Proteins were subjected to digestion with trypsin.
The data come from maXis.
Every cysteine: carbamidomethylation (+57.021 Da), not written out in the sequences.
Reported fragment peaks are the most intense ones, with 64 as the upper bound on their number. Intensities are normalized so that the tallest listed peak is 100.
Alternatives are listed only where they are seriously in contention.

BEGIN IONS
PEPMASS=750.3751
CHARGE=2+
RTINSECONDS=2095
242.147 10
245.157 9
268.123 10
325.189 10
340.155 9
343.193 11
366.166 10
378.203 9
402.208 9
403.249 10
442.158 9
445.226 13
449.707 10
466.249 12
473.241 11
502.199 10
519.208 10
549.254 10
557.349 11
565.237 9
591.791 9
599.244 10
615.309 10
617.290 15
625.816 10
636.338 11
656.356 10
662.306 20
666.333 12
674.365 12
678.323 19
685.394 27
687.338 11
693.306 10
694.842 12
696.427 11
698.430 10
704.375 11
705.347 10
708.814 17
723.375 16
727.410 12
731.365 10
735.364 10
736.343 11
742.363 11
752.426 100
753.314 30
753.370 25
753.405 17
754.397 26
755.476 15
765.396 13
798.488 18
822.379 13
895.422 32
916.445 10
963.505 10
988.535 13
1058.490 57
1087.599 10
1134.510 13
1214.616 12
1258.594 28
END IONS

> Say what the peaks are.
466.25 [y3 +QYR], 636.34 [y5 +GL], 723.38 [y6 +S], 895.42 [y8 +GD], 1058.49 [y9 +Y], 1258.59 [y11 +TV], 242.15 [b2 +IQ], 343.19 [b3 +T], 325.19 [b3-H2O]

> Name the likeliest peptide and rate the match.
IQTVYGDSGLQYR [confident]

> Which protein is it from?
F1N19.17 (Q9SGV5), residues 89 to 101; it is shared, with other genes numbering 4.

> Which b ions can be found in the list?
b2 and b3.

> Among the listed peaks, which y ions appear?
y3, y5, y6, y8, y9 and y11.

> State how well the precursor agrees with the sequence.
Calculated m/z 750.3781 implies an error of -4.0 ppm.